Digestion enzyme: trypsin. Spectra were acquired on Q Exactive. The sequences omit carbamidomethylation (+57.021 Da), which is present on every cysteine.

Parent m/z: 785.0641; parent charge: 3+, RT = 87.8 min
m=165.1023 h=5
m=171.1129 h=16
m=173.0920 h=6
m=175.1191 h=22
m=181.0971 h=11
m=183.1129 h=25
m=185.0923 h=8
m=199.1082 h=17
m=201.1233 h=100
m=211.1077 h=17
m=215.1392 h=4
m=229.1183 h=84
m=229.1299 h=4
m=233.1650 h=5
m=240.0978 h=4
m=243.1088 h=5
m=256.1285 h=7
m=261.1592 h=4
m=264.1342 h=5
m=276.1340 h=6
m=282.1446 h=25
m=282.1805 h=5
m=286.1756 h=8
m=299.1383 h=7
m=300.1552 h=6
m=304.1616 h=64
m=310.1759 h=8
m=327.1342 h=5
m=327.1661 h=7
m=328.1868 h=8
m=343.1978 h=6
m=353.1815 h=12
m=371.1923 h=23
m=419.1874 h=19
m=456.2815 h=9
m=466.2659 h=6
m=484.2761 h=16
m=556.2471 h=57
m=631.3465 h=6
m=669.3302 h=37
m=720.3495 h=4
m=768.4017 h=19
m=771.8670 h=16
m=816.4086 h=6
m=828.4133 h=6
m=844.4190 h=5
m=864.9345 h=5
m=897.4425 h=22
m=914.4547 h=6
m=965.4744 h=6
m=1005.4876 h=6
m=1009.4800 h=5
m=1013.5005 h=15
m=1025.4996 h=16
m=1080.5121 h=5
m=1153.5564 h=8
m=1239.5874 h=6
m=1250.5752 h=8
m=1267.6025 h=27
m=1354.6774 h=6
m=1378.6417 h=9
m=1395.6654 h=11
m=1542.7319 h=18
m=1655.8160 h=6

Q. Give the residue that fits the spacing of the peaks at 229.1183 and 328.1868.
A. A residue mass of 99.0684, that of valine (V), matches the observed gap of 99.0685.

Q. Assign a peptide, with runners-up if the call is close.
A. EVVPTTALFQNQQEVIHDER
Assignment confidence: 0.99
Other contenders: -

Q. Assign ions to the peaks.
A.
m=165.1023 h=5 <unknown>
m=171.1129 h=16 <int. PT-CO>
m=173.0920 h=6 <int. TA>
m=175.1191 h=22 <y1>
m=181.0971 h=11 <int. PT-H2O>
m=183.1129 h=25 <unknown>
m=185.0923 h=8 <unknown>
m=199.1082 h=17 <int. PT>
m=201.1233 h=100 <a2>
m=211.1077 h=17 <b2-H2O>
m=215.1392 h=4 <unknown>
m=229.1183 h=84 <b2>
m=229.1299 h=4 <unknown>
m=233.1650 h=5 <int. LF-CO>
m=240.0978 h=4 <unknown>
m=243.1088 h=5 <int. QN>
m=256.1285 h=7 <unknown>
m=261.1592 h=4 <int. LF>
m=264.1342 h=5 <unknown>
m=276.1340 h=6 <int. FQ>
m=282.1446 h=25 <int. PTT-H2O>
m=282.1805 h=5 <unknown>
m=286.1756 h=8 <int. TAL>
m=299.1383 h=7 <unknown>
m=300.1552 h=6 <int. PTT>
m=304.1616 h=64 <y2>
m=310.1759 h=8 <b3-H2O>
m=327.1342 h=5 <unknown>
m=327.1661 h=7 <unknown>
m=328.1868 h=8 <b3>
m=343.1978 h=6 <unknown>
m=353.1815 h=12 <unknown>
m=371.1923 h=23 <int. PTTA>
m=419.1874 h=19 <y3>
m=456.2815 h=9 <unknown>
m=466.2659 h=6 <unknown>
m=484.2761 h=16 <int. PTTAL>
m=556.2471 h=57 <y4>
m=631.3465 h=6 <int. PTTALF>
m=669.3302 h=37 <y5>
m=720.3495 h=4 <unknown>
m=768.4017 h=19 <y6>
m=771.8670 h=16 <y12^2>
m=816.4086 h=6 <unknown>
m=828.4133 h=6 <y13^2>
m=844.4190 h=5 <unknown>
m=864.9345 h=5 <unknown>
m=897.4425 h=22 <y7>
m=914.4547 h=6 <y15^2>
m=965.4744 h=6 <unknown>
m=1005.4876 h=6 <unknown>
m=1009.4800 h=5 <unknown>
m=1013.5005 h=15 <y17^2>
m=1025.4996 h=16 <y8>
m=1080.5121 h=5 <unknown>
m=1153.5564 h=8 <y9>
m=1239.5874 h=6 <unknown>
m=1250.5752 h=8 <y10-NH3>
m=1267.6025 h=27 <y10>
m=1354.6774 h=6 <unknown>
m=1378.6417 h=9 <y11-NH3>
m=1395.6654 h=11 <y11>
m=1542.7319 h=18 <y12>
m=1655.8160 h=6 <y13>

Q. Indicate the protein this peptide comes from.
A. Xin actin binding repeat containing 2a (xirp2a, A0A8P4G5X0), residues 223 to 242.

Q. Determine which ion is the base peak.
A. What appears at m/z 201.1233 is a2, namely the first 2 residues (EV), charge 1+, minus CO.